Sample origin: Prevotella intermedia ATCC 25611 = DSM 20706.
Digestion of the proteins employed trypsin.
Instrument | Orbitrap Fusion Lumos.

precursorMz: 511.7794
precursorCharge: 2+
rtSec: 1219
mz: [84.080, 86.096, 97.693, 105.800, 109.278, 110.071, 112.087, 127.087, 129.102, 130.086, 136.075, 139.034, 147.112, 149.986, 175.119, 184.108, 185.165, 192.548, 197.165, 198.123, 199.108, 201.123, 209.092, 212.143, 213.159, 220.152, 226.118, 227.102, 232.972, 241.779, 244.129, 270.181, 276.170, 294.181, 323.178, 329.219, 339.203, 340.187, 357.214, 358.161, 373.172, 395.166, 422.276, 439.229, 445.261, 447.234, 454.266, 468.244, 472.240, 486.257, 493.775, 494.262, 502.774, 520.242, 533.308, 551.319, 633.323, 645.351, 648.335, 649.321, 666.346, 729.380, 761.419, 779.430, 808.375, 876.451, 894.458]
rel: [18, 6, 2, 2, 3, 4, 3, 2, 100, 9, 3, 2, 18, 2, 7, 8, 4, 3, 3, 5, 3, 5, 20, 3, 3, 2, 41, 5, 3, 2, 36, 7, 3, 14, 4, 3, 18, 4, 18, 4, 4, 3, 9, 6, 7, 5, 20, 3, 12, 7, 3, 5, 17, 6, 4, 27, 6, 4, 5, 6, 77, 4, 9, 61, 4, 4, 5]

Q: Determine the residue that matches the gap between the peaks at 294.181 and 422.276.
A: Taking the difference yields 128.095, in agreement with lysine (K), residue mass 128.095.

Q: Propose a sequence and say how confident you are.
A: DKLDEKFK [very strong]

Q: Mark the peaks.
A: 147.112 (y(1)), 294.181 (y(2)), 422.276 (y(3)), 551.319 (y(4)), 666.346 (y(5)), 779.430 (y(6)), 454.266 (y(7)++), 244.129 (b(2)), 357.214 (b(3)), 472.240 (b(4)), 729.380 (b(6)), 876.451 (b(7)), 129.102 (y(1)-H2O), 130.086 (y(1)-NH3), 276.170 (y(2)-H2O), 533.308 (y(4)-H2O), 648.335 (y(5)-H2O), 649.321 (y(5)-NH3), 761.419 (y(6)-H2O), 445.261 (y(7)-H2O++), 226.118 (b(2)-H2O), 227.102 (b(2)-NH3), 339.203 (b(3)-H2O), 340.187 (b(3)-NH3), 329.219 (a(3)), 502.774 (p-H2O++), 358.161 (internal LDE), 373.172 (internal DEK), 486.257 (internal KLDE), 520.242 (internal DEKF), 84.080 (K-NH3 immonium), 86.096 (L/I immonium)

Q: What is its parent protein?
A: Thioredoxin (trxA, A0A0H5B082), residues 94 to 101.

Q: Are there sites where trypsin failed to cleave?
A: Yes, 2: after K2 and K6.

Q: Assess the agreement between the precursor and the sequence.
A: theoretical_mz=511.7795; error=-0.2 ppm.